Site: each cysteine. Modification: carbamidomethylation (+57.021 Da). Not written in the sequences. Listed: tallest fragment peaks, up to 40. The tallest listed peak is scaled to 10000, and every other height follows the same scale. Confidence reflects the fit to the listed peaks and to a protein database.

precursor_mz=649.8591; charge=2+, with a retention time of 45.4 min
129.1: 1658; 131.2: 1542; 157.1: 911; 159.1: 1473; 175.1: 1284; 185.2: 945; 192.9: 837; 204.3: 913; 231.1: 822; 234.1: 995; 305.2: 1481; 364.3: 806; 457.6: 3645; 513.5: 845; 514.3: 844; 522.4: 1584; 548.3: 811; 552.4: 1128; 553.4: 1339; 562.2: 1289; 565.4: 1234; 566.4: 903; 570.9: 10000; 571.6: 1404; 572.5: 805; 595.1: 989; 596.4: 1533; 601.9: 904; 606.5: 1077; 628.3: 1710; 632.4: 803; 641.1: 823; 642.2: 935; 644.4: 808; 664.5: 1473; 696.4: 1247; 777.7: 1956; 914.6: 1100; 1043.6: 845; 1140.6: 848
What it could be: {"SAPEHLVFITGK": "99%"}
PTMs: none | Error: +0.5 ppm | Matched intensity: 57% | Bond coverage: 9 of 11 | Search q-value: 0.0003 | Order not shown by the fragments: F8-I9, G11-K12
Peak annotations:
* 129.1 = y1-H2O
* 131.2 = a2
* 159.1 = b2
* 204.3 = y2
* 305.2 = y3
* 457.6 = y8++
* 522.4 = b5
* 548.3 = y5-NH3 or b10++
* 565.4 = y5
* 570.9 = y10++
* 606.5 = y11++
* 641.1 = precursor-H2O++
* 664.5 = y6
* 777.7 = y7
* 914.6 = y8
* 1043.6 = y9
* 1140.6 = y10

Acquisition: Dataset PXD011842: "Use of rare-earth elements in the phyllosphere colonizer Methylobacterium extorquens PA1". Organism(s): Methylorubrum extorquens PA1. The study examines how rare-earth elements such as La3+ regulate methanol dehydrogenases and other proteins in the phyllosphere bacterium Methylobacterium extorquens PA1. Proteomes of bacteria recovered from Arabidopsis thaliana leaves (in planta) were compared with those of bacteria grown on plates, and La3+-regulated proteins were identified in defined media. Experimental condition: strain: PA1; material: bacterial cells. The protein sample was treated with trypsin for digestion. Measured on Orbitrap Fusion (HCD). The fragment scans are low resolution (about ±0.5 m/z).